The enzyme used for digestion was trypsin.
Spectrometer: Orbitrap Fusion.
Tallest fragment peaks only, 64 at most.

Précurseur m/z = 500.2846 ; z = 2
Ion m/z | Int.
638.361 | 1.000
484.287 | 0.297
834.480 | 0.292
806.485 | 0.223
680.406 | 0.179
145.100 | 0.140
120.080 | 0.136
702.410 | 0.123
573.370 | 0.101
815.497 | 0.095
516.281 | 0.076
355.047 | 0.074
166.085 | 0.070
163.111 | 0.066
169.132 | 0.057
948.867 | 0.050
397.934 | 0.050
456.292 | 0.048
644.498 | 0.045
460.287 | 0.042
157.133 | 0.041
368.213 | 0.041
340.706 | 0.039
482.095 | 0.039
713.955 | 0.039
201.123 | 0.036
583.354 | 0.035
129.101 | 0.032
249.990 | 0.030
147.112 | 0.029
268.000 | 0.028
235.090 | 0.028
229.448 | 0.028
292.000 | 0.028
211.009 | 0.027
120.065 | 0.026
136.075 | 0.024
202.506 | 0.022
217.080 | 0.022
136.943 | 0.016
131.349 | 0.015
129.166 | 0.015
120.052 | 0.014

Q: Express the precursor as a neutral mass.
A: Using (m/z − 1.00728) × 2, the mass is 998.555 Da.

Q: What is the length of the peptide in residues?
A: 9 residues long.

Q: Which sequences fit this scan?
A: DRLVPGPVF
Probability: 95%

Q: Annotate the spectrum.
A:
- y1, 166.085
- y5, 516.281
- b4, 484.287
- b6, 638.361
- b7++, 368.213
- b8, 834.480
- a4, 456.292
- a8, 806.485
- imm(F), 120.080

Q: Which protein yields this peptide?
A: Vesicular integral-membrane protein VIP36 (LMAN2, Q12907), residues 140 to 148.

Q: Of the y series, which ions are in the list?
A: y1 and y5.

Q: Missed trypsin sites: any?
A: Uncut after R2; total 1.